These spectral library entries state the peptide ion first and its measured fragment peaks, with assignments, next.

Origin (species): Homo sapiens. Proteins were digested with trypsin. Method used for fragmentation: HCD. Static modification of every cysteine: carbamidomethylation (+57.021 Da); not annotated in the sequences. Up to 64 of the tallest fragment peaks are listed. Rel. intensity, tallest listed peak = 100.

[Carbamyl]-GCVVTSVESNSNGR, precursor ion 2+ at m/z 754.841
<mz>360.133</mz><i>100</i> (b3); <mz>261.065</mz><i>96</i> (b2); <mz>269.124</mz><i>93</i>; <mz>1050.478</mz><i>81</i> (y10); <mz>763.331</mz><i>62</i> (y7)
<mz>129.102</mz><i>48</i>; <mz>110.072</mz><i>43</i>; <mz>175.120</mz><i>40</i> (y1); <mz>949.437</mz><i>37</i> (y9); <mz>634.290</mz><i>37</i> (y6)
<mz>1149.548</mz><i>37</i> (y11); <mz>459.200</mz><i>31</i> (b4); <mz>983.554</mz><i>24</i>; <mz>862.392</mz><i>23</i> (y8); <mz>332.138</mz><i>22</i> (a3)
<mz>950.425</mz><i>22</i>; <mz>133.043</mz><i>19</i> (immonium C(cam)); <mz>433.213</mz><i>19</i> (y4); <mz>674.317</mz><i>17</i>; <mz>136.076</mz><i>17</i>
<mz>733.384</mz><i>16</i>; <mz>477.240</mz><i>15</i>; <mz>158.092</mz><i>15</i> (y1-NH3); <mz>746.381</mz><i>15</i>; <mz>561.234</mz><i>14</i>
<mz>241.129</mz><i>14</i>; <mz>746.870</mz><i>9</i>; <mz>130.087</mz><i>8</i>; <mz>120.081</mz><i>8</i>; <mz>147.113</mz><i>8</i>
<mz>702.311</mz><i>8</i>; <mz>560.248</mz><i>7</i> (b5); <mz>118.061</mz><i>7</i>; <mz>788.460</mz><i>7</i>; <mz>226.117</mz><i>7</i>
<mz>1033.462</mz><i>7</i> (y10-NH3); <mz>232.140</mz><i>6</i> (y2); <mz>576.309</mz><i>6</i>; <mz>170.057</mz><i>5</i>; <mz>1482.575</mz><i>5</i>
<mz>242.150</mz><i>5</i>; <mz>228.133</mz><i>5</i>; <mz>600.798</mz><i>5</i>; <mz>731.018</mz><i>5</i>; <mz>183.148</mz><i>5</i>
<mz>115.087</mz><i>5</i>; <mz>195.088</mz><i>5</i>; <mz>173.129</mz><i>5</i>; <mz>234.615</mz><i>5</i>; <mz>424.257</mz><i>5</i>
<mz>1546.507</mz><i>5</i>; <mz>267.108</mz><i>5</i>; <mz>745.875</mz><i>5</i>; <mz>200.102</mz><i>5</i>; <mz>548.265</mz><i>5</i>
<mz>923.772</mz><i>4</i>; <mz>1214.607</mz><i>4</i>; <mz>147.327</mz><i>4</i>; <mz>732.870</mz><i>4</i>; <mz>299.169</mz><i>4</i>
<mz>143.081</mz><i>4</i>; <mz>211.144</mz><i>4</i>; <mz>233.071</mz><i>4</i> (a2); <mz>370.105</mz><i>4</i>
Assignment confidence: 99%

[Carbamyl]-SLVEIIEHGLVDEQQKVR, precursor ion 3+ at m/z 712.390
<mz>229.154</mz><i>100</i>; <mz>226.117</mz><i>86</i> (b2-H2O); <mz>654.855</mz><i>58</i> (y11(2+)); <mz>1171.638</mz><i>56</i> (y10); <mz>244.129</mz><i>38</i> (b2)
<mz>902.466</mz><i>33</i> (y7); <mz>787.439</mz><i>31</i> (y6); <mz>897.479</mz><i>31</i> (y15(2+) isotope); <mz>1001.534</mz><i>29</i> (y8); <mz>832.450</mz><i>28</i> (y14(2+))
<mz>1308.689</mz><i>26</i> (y11); <mz>229.117</mz><i>24</i> (internal-VE); <mz>896.977</mz><i>24</i> (y15(2+)); <mz>173.127</mz><i>23</i>; <mz>343.197</mz><i>14</i> (b3)
<mz>175.118</mz><i>14</i> (y1); <mz>719.370</mz><i>14</i> (y12(2+)); <mz>947.014</mz><i>14</i> (y16(2+) isotope); <mz>832.962</mz><i>12</i>; <mz>775.914</mz><i>12</i> (y13(2+))
<mz>201.122</mz><i>11</i> (internal-VE-CO); <mz>185.164</mz><i>10</i>; <mz>887.969</mz><i>9</i> (y15-H2O(2+)); <mz>472.242</mz><i>9</i> (b4); <mz>301.187</mz><i>9</i>
<mz>244.164</mz><i>8</i>; <mz>243.135</mz><i>8</i> (internal-EI); <mz>344.193</mz><i>8</i>; <mz>946.516</mz><i>8</i> (y16(2+)); <mz>274.186</mz><i>7</i> (y2)
<mz>1114.605</mz><i>7</i> (y9); <mz>456.255</mz><i>7</i>; <mz>265.155</mz><i>6</i>; <mz>572.186</mz><i>6</i>; <mz>342.200</mz><i>6</i> (internal-LVE)
<mz>308.169</mz><i>6</i> (internal-HGL); <mz>550.285</mz><i>6</i>; <mz>259.742</mz><i>6</i>; <mz>162.157</mz><i>5</i>; <mz>202.811</mz><i>5</i>
<mz>283.206</mz><i>5</i>
Assignment confidence: 99%

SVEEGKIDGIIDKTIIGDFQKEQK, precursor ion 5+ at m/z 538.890
<mz>159.114</mz><i>100</i> (a2); <mz>129.103</mz><i>37</i> (y1-H2O); <mz>120.082</mz><i>17</i> (immonium F); <mz>979.489</mz><i>17</i> (y8); <mz>187.109</mz><i>14</i> (b2)
<mz>404.223</mz><i>14</i> (y6(2+)); <mz>187.145</mz><i>13</i> (internal-TI-CO); <mz>258.146</mz><i>12</i> (y2-NH3); <mz>114.092</mz><i>12</i>; <mz>532.313</mz><i>12</i> (y4)
<mz>186.125</mz><i>10</i> (internal-GK); <mz>1092.576</mz><i>10</i> (y9); <mz>226.120</mz><i>9</i>; <mz>301.061</mz><i>8</i>; <mz>622.590</mz><i>8</i>
<mz>807.440</mz><i>8</i> (y6); <mz>257.162</mz><i>8</i> (y2-H2O); <mz>546.792</mz><i>8</i> (y9(2+)); <mz>643.348</mz><i>8</i> (y5-NH3); <mz>386.205</mz><i>7</i> (y3-H2O)
<mz>286.142</mz><i>7</i> (internal-IDG); <mz>240.136</mz><i>7</i>; <mz>654.306</mz><i>7</i>; <mz>824.417</mz><i>6</i>; <mz>299.063</mz><i>6</i>
<mz>147.114</mz><i>6</i> (y1); <mz>215.141</mz><i>6</i> (internal-TI); <mz>275.173</mz><i>6</i> (y2); <mz>244.131</mz><i>6</i> (internal-DK); <mz>241.083</mz><i>6</i>
<mz>711.334</mz><i>5</i>; <mz>490.248</mz><i>5</i> (y8(2+)); <mz>130.087</mz><i>5</i> (y1-NH3); <mz>417.038</mz><i>5</i>; <mz>775.422</mz><i>5</i> (y13(2+))
<mz>831.964</mz><i>5</i> (y14(2+)); <mz>276.136</mz><i>5</i> (internal-FQ); <mz>653.857</mz><i>4</i> (y11(2+)); <mz>642.355</mz><i>4</i> (y5-H2O); <mz>622.338</mz><i>4</i>
<mz>584.343</mz><i>4</i>; <mz>231.099</mz><i>4</i>; <mz>521.274</mz><i>4</i>; <mz>660.370</mz><i>4</i> (y5); <mz>571.348</mz><i>4</i>
<mz>239.152</mz><i>4</i>; <mz>229.119</mz><i>4</i> (internal-VE); <mz>199.182</mz><i>4</i>; <mz>806.407</mz><i>4</i>; <mz>743.402</mz><i>4</i> (b7)
<mz>458.264</mz><i>3</i> (internal-IDKT); <mz>922.470</mz><i>3</i> (y7); <mz>705.318</mz><i>3</i>; <mz>414.240</mz><i>3</i> (internal-GKID); <mz>514.312</mz><i>3</i>
<mz>1052.537</mz><i>3</i>; <mz>693.327</mz><i>3</i>; <mz>201.124</mz><i>3</i> (internal-VE-CO); <mz>796.430</mz><i>3</i>; <mz>962.467</mz><i>3</i> (y8-NH3)
<mz>399.228</mz><i>3</i> (internal-IDGI); <mz>628.371</mz><i>3</i>; <mz>283.051</mz><i>3</i>; <mz>426.199</mz><i>3</i>
Assignment confidence: 90%